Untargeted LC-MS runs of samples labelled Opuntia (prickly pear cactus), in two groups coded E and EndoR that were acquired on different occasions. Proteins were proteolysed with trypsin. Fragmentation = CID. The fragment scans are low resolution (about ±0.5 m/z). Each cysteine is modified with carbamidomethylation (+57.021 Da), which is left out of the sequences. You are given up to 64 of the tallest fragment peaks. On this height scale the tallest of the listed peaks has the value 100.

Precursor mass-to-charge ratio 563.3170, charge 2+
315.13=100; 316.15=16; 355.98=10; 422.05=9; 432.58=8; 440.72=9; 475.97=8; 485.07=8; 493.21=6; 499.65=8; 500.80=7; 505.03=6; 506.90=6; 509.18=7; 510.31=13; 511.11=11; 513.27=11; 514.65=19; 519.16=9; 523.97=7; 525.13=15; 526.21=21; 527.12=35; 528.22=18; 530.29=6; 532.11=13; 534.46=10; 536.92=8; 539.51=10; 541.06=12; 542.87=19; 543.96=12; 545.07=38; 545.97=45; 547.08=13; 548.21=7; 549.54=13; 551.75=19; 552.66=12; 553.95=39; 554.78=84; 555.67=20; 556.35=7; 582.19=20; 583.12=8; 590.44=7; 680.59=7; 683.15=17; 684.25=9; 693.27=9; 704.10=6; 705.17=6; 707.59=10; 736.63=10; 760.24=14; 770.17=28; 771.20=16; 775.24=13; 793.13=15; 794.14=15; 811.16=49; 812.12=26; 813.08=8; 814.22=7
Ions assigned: 315.13 y3, 355.98 b4, 525.13 y5, 553.95 prec-H2O^2, 582.19 y6, 683.15 y7, 684.25 y7+i, 770.17 y8, 771.20 y8+i, 793.13 b9-H2O, 811.16 b9, 812.12 b9+i
Suggested sequence: VGAQSTGPIPAK, 99%
Elemental formula: C49H84N14O16 | Precursor error: +0.4 ppm | Backbone bonds with an ion: 5 of 11 | Precursor neutral mass: 1124.619 Da